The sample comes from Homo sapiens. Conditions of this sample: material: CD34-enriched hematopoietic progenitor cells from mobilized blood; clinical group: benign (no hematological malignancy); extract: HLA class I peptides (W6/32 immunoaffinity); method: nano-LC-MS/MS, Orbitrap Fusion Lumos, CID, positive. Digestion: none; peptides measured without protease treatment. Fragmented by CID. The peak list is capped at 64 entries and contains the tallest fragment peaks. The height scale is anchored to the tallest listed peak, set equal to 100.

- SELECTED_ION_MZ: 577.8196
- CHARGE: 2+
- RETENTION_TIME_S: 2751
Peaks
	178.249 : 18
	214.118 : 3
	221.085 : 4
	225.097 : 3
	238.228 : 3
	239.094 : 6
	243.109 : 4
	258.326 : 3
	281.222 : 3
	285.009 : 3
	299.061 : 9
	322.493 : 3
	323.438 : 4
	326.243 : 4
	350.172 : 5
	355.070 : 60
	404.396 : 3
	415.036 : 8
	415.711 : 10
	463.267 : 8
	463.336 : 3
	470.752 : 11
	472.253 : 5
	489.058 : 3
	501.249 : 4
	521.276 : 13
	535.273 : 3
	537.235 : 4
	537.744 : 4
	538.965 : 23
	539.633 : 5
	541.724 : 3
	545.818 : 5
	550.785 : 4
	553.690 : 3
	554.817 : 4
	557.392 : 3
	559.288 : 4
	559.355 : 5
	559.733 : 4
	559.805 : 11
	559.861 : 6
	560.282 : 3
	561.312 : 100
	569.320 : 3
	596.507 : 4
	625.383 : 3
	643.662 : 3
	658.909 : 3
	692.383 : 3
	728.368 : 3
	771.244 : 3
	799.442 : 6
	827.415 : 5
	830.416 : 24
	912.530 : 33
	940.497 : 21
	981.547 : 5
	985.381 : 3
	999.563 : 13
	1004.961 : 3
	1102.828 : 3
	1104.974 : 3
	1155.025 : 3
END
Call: ITWERIISH
Confidence in the match: confident, 99%
Modified residues: none
Molecular formula: C53H83N15O14
Calculated monoisotopic mass: 1153.6244 Da
Bonds covered: 6 of 8
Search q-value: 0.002
Protein: Phosphatidylserine synthase 1 (PTDSS1, P48651)
Order not fixed by the main ion series: W3-E4, R5-I6
Identified fragments: 912.53 [b7], 940.50 [y7], 521.28 [y8++], 999.56 [b8], 470.75 [y7++], 799.44 [b6], 981.55 [b8-H2O], 243.11 [y2], 625.38 [y5], 225.10 [y2-H2O]